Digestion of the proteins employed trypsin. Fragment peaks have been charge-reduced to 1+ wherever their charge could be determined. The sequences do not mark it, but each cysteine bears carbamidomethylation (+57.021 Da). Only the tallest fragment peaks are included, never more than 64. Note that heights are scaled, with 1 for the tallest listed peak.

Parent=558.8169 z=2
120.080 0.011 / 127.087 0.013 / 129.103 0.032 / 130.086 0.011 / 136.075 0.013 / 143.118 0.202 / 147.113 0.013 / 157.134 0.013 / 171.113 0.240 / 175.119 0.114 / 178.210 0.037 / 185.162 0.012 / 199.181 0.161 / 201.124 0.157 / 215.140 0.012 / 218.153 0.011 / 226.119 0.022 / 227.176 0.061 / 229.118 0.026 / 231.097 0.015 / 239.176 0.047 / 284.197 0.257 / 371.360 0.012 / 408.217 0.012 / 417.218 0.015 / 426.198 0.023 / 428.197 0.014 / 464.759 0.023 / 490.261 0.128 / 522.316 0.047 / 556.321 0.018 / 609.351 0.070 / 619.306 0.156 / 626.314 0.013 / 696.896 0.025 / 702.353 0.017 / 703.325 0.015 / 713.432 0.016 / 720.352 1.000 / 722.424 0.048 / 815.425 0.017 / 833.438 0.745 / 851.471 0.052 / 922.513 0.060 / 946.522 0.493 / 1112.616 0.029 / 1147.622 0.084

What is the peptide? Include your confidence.
AVIITESIDR
Posterior probability: 99%

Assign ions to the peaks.
175.119 = y1, 490.261 = y4, 619.306 = y5, 720.352 = y6, 833.438 = y7, 417.218 = y7++, 946.522 = y8, 171.113 = b2, 284.197 = b3, 703.325 = y6-NH3, 815.425 = y7-H2O, 408.217 = y7-H2O++, 464.759 = y8-H2O++, 143.118 = a2, 199.181 = internal-II-CO, 201.124 = internal-SI, 215.140 = internal-IT, 227.176 = internal-II, 229.118 = internal-ID, 231.097 = internal-TE

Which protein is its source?
PRADC1-like protein isoform X1 (LOC113506325, A0A7E5WWT8, Trichoplusia ni), residues 124 to 133.

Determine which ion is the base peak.
For m/z 720.352, the assignment is y6: the last 6 residues (TESIDR), charge 1+.

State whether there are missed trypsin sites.
Missed sites: 0.

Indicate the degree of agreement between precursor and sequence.
The computed m/z is 558.8166; the error is therefore +0.5 ppm.